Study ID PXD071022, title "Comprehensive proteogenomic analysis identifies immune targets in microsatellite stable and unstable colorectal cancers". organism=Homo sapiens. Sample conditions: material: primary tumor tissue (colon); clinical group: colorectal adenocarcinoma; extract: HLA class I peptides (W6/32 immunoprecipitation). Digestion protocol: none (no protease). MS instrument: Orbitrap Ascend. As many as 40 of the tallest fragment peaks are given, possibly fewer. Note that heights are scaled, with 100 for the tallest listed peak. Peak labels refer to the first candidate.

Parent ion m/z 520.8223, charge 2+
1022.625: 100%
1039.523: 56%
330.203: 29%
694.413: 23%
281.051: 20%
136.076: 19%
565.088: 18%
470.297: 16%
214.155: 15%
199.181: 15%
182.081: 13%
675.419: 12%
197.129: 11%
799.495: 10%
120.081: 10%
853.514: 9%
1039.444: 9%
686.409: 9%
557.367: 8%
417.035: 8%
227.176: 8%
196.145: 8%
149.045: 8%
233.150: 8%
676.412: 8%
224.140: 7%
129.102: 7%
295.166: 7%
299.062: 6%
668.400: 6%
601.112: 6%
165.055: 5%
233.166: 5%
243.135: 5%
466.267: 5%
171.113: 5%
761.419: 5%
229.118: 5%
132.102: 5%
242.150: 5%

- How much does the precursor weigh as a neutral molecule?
  1039.630 Da, calculated as (m/z − 1.00728) × 2.

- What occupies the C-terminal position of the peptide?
  The residue is leucine or isoleucine (L/I).

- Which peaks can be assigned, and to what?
  y1 +L 132.102 | y2 +T 233.150 | y3 +P 330.203 | y5 +KV 557.367 | y6 +E 686.409 | y7 +L 799.495 | b2 +QL 242.150 | y6-H2O 668.400 | b2-H2O 224.140 | b4-H2O 466.267 | b6-NH3 694.413 | a2 214.155 | internal-LEKV 470.297

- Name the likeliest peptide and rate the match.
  {"QLLEKVPTL": 0.99}

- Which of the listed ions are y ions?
  y1, y2, y3, y5, y6 and y7.